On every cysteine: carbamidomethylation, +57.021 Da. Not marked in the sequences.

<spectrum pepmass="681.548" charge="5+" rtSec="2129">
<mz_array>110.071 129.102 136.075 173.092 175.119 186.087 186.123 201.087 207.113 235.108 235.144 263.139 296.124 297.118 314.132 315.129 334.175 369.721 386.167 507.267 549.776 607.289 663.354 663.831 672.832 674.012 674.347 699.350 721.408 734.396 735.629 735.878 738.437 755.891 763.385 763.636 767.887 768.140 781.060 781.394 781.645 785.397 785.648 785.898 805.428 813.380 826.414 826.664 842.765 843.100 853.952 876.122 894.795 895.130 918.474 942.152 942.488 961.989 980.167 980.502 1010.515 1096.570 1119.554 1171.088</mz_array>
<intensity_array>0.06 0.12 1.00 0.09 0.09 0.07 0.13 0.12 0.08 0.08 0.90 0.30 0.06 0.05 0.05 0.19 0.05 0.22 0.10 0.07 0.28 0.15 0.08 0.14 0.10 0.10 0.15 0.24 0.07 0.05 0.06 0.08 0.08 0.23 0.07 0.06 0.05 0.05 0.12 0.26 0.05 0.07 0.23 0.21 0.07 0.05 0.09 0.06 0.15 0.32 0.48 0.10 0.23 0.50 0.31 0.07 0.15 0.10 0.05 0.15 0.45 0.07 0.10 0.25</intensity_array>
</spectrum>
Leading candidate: VYAENAAGVGKPSHPSEPVLAIDACEPPRNVR via the M+3 peak - 98%
Modified residues: only the fixed ones
Formula: C147H234N44O47S
Calculated mass: 3399.6994 Da
Share of listed intensity explained: 83%
Cleavages seen: 19 of 31
From protein: Titin (TTN, Q8WZ42)
Protein's organism: Homo sapiens
Measured neutral mass: 3402.704 Da (M+3 peak)
Order not fixed by the main ion series: V1-Y2, G8-V9, G10-K11, P12-H14, A24-E26, P27-V31
What each peak is: immonium Y (136.075); a2 (235.144); y25^3 iso1 (895.130); y15^2 (853.952); y18^2 (1010.515); y23^3 iso1 (843.100); y16^2 (918.474); b2 (263.139); y9^2 (549.776); y21^3 iso1 (781.394); y21^2 (1171.088); y12^2 (699.350); y25^3 (894.795); y13^2 (755.891); y6^2 (369.721); int(AEN) (315.129); y28^3 iso1 (980.502); y18^3 iso1 (674.347); y27^3 iso1 (942.488); y23^3 (842.765); y10^2 (607.289); y11^2 (663.831); int(GK) (186.123); y21^3 (781.060); int(AE) (201.087); y18^3 (674.012); int(AENA) (386.167); y17^2 (961.989); int(AE-CO) (173.092); y1 (175.119); int(YA-CO) (207.113); int(YA) (235.108); y6 (738.437); y14^2 (805.428); y27^3 (942.152); int(NA) (186.087); y6-NH3 (721.408); immonium H (110.071); int(PSE-H2O) (296.124); y28^3 (980.167); int(AEN-H2O) (297.118); int(PSE) (314.132); b3 (334.175)

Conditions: Species: Homo sapiens. The protease used was trypsin. Spectra were recorded on Q Exactive using HCD fragmentation.